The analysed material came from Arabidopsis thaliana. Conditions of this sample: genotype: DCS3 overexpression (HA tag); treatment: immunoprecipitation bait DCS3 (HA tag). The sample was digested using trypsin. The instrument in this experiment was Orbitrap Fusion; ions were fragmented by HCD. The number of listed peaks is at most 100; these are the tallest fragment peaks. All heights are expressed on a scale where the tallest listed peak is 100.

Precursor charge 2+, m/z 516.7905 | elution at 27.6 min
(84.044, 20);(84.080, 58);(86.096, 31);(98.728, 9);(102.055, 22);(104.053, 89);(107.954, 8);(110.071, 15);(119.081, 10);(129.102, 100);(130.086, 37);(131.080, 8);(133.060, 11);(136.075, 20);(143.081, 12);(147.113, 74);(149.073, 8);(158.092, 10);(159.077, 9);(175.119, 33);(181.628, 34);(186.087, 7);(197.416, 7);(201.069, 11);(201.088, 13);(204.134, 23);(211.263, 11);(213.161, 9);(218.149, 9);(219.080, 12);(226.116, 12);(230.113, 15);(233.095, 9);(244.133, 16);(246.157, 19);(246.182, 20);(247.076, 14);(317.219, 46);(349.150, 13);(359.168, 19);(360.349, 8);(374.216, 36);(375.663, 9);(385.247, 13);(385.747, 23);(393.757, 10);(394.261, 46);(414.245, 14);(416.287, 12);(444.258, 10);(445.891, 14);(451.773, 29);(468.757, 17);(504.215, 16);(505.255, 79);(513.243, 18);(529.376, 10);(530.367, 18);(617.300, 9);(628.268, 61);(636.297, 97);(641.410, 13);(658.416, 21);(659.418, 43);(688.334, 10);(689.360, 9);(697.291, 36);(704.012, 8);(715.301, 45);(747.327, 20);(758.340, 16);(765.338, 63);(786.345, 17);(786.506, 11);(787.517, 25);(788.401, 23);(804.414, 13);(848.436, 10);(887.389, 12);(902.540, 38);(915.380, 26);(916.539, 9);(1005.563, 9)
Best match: MDKEIVAVK [near certain]
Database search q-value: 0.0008 | Measured neutral mass: 1031.566 Da
Fragment annotation: imm E-H2O (84.044), imm K-NH3 (84.080), imm L/I (86.096), imm E (102.055), imm M (104.053), y1-H2O (129.102), y1-NH3 (130.086), y1 (147.113), a2 (219.080), y2 (246.182), b2 (247.076), y3 (317.219), y7-NH3^2+ (385.247), y7^2+ (393.757), y4 (416.287), b4 (504.215), y5 (529.376), b5 (617.300), y6 (658.416), y7 (786.506)